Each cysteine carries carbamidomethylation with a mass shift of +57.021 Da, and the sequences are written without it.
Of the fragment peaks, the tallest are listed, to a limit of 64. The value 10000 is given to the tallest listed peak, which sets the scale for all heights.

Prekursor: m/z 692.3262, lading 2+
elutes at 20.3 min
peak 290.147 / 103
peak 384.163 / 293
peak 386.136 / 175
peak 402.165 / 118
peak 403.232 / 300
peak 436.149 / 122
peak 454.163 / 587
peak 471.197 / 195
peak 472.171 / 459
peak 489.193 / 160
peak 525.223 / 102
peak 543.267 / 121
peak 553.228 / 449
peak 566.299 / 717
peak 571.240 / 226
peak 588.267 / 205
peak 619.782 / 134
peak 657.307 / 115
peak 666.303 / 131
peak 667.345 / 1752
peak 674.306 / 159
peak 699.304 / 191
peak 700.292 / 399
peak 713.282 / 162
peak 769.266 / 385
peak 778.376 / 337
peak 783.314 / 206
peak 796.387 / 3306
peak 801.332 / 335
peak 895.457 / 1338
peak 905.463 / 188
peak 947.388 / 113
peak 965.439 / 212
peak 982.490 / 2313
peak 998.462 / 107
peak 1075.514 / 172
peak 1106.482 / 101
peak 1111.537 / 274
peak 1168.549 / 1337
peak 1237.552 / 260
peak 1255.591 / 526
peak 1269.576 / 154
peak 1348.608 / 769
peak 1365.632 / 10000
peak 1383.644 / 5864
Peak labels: [(290.147, "y2"), (402.165, "b4"), (403.232, "y3"), (472.171, "b5-NH3"), (489.193, "b5"), (566.299, "y4"), (571.240, "b6-NH3"), (588.267, "b6"), (619.782, "y11-NH3++"), (667.345, "y5"), (699.304, "b7-H2O"), (700.292, "b7-NH3"), (778.376, "y6-H2O"), (796.387, "y6"), (801.332, "b8-NH3"), (895.457, "y7"), (982.490, "y8"), (1111.537, "y9"), (1168.549, "y10"), (1255.591, "y11"), (1383.644, "prec")]
Best candidate: QSGESVQ(+0.98)TYLDR (confidence 0.99)
Modified residues: deamidation on Q7
Monoisotopic mass: 1382.6314 Da
Explained intensity: 57%
Cleavages seen: 10 of 11
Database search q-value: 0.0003
Measured neutral mass: 1382.638 Da

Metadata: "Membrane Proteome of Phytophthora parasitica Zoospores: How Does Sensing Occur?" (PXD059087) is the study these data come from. The sample under study is from Phytophthora nicotianae. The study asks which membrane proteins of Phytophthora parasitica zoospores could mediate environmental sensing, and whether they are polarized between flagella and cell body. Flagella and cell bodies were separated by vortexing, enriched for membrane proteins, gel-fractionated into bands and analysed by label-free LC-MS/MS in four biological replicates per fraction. Conditions of this sample: material: zoospore flagella membrane fraction; time: zoospore stage; medium: V8 liquid medium, then 2% water agar for 7 days, zoospores released in water; extract: membrane-enriched (Mem-PER), SDS-PAGE gel band in-gel tryptic digest. The proteins underwent trypsin digestion. MS used: timsTOF Pro.